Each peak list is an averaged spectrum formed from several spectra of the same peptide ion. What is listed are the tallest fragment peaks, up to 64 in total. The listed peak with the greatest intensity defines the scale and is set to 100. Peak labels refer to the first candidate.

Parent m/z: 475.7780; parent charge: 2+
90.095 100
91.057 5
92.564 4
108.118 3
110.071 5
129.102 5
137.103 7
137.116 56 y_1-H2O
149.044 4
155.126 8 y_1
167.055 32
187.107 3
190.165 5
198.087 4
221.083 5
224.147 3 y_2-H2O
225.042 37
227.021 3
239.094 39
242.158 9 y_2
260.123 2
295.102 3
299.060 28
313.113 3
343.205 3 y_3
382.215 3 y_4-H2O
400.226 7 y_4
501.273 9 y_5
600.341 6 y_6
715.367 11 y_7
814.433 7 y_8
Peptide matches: {"K[Label:13C(6)15N(2)]VDVTGTSK[Label:13C(6)15N(2)]": 0.99}
Modifications: a heavy SILAC label on K1 and a heavy SILAC label on K9
Molecular formula: C27[13C]12H71N7[15N]4O15
Theoretical neutral mass: 949.5415 Da
Share of listed intensity explained: 29%
Protein's organism: Escherichia coli
Residues whose order the peaks leave open: none

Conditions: The sample is from Escherichia coli. Precursor fragmentation: HCD.